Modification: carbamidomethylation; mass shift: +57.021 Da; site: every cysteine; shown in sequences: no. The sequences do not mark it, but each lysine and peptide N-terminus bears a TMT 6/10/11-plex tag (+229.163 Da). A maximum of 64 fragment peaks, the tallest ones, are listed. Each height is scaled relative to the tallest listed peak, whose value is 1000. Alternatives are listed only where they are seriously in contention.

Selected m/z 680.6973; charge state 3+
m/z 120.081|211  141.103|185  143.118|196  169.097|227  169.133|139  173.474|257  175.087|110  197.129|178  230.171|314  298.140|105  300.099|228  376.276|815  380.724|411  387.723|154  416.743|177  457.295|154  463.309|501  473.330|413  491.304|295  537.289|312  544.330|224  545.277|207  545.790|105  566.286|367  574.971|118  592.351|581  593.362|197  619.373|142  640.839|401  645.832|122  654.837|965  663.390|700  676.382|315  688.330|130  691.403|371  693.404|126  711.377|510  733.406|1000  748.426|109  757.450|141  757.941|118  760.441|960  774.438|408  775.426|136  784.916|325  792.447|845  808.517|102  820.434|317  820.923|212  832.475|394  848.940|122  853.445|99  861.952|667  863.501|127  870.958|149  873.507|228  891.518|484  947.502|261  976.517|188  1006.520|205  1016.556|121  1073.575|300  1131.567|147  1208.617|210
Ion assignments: {"120.081": "Imm-F", "230.171": "cleaved tag", "376.276": "y1", "416.743": "y6^2", "457.295": "b2", "491.304": "y2", "544.330": "b3", "566.286": "y8-H2O^2", "676.382": "y4", "691.403": "b4", "733.406": "y5", "774.438": "b5-H2O", "775.426": "b5-NH3", "792.447": "b5", "832.475": "y6", "848.940": "y13^2", "873.507": "b6-H2O", "891.518": "b6", "947.502": "y7", "1131.567": "y8-H2O", "1208.617": "b8"}
Rank 1: NISFTVW[+15.9949]DVGGQDK (0.90)
Modified residues: oxidation on W7
Molecular formula: C86[13C]8H144N20[15N]2O28
Share of listed intensity explained: 39%
Observed mass: 2039.070 Da
Order not shown by the fragments: G11-Q12

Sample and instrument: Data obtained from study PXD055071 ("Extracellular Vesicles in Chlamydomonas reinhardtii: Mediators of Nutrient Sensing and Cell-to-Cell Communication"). Species of origin: Chlamydomonas reinhardtii. Sample details: material: extracellular vesicles from culture medium. Enzyme used for proteolysis: trypsin. Setup: Orbitrap Fusion, HCD.